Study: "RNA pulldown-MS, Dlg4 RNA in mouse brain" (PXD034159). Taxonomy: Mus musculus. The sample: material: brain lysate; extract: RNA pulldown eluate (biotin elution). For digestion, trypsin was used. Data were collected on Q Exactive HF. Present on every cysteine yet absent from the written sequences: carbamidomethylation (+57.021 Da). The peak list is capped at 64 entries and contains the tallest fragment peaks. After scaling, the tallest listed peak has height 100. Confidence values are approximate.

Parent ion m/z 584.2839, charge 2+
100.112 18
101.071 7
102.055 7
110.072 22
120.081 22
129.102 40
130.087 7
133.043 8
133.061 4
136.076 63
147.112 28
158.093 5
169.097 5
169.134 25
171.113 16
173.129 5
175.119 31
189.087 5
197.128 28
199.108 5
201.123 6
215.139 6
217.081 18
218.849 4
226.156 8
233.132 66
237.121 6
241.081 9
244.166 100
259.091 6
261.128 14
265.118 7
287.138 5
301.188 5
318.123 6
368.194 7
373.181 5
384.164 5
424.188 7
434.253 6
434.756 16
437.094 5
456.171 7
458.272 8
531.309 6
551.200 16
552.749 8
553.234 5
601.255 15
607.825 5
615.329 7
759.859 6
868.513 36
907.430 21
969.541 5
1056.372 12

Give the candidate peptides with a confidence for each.
M(ox)LYEEEIPK
Reliability: very strong

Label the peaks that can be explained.
102.055  Imm-E
129.102  y1-H2O
130.087  y1-NH3
136.076  Imm-Y
147.112  y1
197.128  b2-CH4SO
226.156  y2-H2O
233.132  a2
244.166  y2
261.128  b2
424.188  b3
551.200  int(YEEE)
553.234  b4
615.329  y5
907.430  y7

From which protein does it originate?
Protein phosphatase 1 regulatory subunit 12B (Ppp1r12b, Q8BG95), residues 338 to 346.

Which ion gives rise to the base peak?
Assignment for m/z 244.166: y2, i.e. the last 2 residues (PK), charge 1+.

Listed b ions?
b2, b3 and b4.

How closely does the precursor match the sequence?
The calculated m/z equals 584.2837; accordingly, the error equals +0.3 ppm.